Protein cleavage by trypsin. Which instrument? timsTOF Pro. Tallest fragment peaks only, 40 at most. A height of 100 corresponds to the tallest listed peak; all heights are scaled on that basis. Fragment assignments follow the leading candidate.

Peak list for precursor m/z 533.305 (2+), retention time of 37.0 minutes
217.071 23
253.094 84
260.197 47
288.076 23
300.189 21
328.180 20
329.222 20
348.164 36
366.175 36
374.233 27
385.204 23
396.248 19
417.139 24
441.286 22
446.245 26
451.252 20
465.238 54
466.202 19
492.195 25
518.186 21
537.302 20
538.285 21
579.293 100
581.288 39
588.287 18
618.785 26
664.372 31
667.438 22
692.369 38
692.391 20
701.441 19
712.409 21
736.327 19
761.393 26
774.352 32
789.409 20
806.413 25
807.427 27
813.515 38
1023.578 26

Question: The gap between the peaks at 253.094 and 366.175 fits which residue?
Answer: Gap 113.081: leucine or isoleucine (L/I), residue mass 113.084.

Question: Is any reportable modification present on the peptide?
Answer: No, nothing to report.

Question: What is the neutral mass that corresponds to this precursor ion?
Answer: The calculation (m/z − 1.00728) × 2 returns 1064.595 Da.

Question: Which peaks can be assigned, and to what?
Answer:
260.197,y2
374.233,y3
813.515,y7
253.094,b2
366.175,b3
465.238,b4
579.293,b5
692.369,b6
806.413,b7
348.164,b3-H2O
451.252,b8-H2O^2+
664.372,a6

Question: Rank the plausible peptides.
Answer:
- HDIVNINLK (99%)

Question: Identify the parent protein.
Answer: Glutathione S-transferase omega (LOC113056971, A0A6P6L7L9, Carassius auratus), residues 48 to 56 (other genes whose proteins hold it: 4).

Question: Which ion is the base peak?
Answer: m/z 579.293: b5, the first 5 residues (HDIVN), charge 1+.